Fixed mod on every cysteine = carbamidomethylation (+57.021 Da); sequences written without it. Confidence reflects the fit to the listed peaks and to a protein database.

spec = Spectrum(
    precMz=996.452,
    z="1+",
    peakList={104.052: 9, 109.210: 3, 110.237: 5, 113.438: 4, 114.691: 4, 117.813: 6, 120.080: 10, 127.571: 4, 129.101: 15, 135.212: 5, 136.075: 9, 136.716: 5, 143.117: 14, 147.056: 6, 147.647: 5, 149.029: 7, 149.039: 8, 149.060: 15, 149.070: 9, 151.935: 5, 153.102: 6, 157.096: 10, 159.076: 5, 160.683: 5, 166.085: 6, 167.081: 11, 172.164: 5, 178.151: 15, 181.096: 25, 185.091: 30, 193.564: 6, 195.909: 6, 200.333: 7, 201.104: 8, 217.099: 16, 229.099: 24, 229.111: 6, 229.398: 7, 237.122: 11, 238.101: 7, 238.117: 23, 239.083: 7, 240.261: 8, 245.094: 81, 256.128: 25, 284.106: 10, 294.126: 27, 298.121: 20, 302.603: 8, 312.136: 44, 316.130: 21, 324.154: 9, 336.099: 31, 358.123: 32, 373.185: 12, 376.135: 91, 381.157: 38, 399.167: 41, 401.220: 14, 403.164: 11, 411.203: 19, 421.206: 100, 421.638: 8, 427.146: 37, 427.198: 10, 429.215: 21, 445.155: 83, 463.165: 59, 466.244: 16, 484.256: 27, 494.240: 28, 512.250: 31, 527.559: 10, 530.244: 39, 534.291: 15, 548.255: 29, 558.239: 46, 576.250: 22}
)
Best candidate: MPM(+15.99)SLPSAF, medium, 65%; alternatively M(+15.99)PMSLPSAF, very low, 35%
The site of the modification is ambiguous.
Observed mass: 995.445 Da
Identified fragments, taking the likeliest candidate: imm(M) (104.05); imm(F) (120.08); y1 (166.09); a2 (201.10); b2 (229.10); y2 (237.12); internal-PSA-H2O (238.12); internal-PSA (256.13); b3-CH4SO (312.14); y3 (324.15); b3 (376.14); b4-CH4SO (399.17); y4 (421.21); b4-H2O (445.16); b4 (463.17); b5-CH4SO (512.25); y5 (534.29); a5 (548.26); b5-H2O (558.24); b5 (576.25)

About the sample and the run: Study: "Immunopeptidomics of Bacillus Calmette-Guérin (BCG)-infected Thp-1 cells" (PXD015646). Sample details: organism: Homo sapiens infected with Mycobacterium bovis BCG; strain: THP-1; material: macrophage-like cells (PMA-differentiated); treatment: infection with BCG-GFP; extract: HLA class I-bound peptides (W6/32 immunoprecipitation); fraction: pooled odd HPLC fractions. The peptides went into the measurement without being digested by a protease. Tandem mass spectra were obtained on Orbitrap Fusion Lumos.